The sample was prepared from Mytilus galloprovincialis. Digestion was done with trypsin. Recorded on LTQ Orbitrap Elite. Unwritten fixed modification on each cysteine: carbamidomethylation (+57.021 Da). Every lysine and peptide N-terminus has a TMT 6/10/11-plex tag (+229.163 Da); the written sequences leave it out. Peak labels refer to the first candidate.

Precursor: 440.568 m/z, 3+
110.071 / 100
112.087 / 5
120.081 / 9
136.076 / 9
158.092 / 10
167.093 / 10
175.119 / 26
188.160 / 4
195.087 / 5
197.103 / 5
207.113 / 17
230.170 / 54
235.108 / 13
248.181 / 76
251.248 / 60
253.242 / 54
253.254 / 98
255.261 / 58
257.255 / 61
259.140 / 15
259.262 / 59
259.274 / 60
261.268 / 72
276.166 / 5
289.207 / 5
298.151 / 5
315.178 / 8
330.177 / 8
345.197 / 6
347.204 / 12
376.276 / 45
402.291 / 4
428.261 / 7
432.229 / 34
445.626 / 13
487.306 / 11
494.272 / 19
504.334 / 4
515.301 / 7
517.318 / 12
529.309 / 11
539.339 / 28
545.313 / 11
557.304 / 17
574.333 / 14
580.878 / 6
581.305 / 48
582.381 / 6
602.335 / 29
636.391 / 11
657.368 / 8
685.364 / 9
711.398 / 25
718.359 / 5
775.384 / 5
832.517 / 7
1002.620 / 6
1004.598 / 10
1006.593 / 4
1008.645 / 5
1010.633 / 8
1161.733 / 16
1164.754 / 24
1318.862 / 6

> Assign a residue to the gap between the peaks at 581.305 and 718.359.
Between the peaks lies a gap of 137.054, matching histidine (H), for which the residue mass is 137.059.

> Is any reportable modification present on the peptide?
No modification to report.

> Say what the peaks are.
175.119: y1, 276.166: y2, 347.204: y3, 494.272: y4, 581.305: y5, 718.359: y6, 775.384: y7, 345.197: b1, 432.229: b2, 545.313: b3, 602.335: b4, 158.092: y1-NH3, 259.140: y2-NH3, 330.177: y3-NH3, 517.318: a3, 110.071: H immonium, 112.087: R-NH3 immonium, 120.081: F immonium, 230.170: tag ion

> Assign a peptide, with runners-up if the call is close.
DSLGHSFATR
Confidence in the match: confident
Close rivals: none in contention

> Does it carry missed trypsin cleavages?
None were missed.